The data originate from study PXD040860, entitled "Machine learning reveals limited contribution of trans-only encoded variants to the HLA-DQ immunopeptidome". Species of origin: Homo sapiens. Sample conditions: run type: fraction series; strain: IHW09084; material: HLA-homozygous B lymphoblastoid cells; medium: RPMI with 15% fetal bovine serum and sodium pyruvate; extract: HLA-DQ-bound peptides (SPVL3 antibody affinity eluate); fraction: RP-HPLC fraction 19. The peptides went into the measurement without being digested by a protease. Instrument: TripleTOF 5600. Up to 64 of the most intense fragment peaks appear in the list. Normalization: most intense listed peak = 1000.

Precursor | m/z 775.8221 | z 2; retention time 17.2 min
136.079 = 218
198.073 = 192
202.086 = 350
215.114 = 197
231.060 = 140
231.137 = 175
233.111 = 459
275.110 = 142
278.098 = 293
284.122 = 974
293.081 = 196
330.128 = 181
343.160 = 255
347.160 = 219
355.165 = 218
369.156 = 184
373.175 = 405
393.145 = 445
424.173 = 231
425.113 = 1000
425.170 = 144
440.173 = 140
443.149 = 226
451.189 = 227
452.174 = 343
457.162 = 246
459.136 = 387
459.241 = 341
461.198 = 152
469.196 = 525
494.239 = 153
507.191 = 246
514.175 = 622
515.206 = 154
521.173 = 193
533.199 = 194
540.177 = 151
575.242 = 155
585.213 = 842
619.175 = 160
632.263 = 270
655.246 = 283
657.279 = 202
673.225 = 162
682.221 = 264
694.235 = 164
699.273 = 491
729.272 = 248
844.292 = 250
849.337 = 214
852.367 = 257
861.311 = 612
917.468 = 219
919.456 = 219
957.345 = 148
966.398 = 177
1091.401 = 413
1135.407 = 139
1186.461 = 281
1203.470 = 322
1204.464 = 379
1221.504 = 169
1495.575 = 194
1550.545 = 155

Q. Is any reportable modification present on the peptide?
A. None.

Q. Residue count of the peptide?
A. It contains 14 residues.

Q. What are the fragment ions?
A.
  233.11 y2
  347.16 y3
  852.37 y7
  966.40 y8
  231.06 b2
  443.15 b4
  514.18 b5
  585.21 b6
  1091.40 b10
  1204.46 b11
  330.13 y3-NH3
  682.22 b7-NH3
  844.29 b8-H2O
  1186.46 b11-H2O
  284.12 internal PDA
  343.16 internal NDI
  632.26 internal PDAANY

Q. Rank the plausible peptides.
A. DDPDAANYNDINDV (0.99)

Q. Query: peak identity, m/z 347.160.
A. Assignment for m/z 347.160: y3, i.e. the last 3 residues (NDV), charge 1+.

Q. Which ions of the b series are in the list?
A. b2, b4, b5, b6, b10 and b11.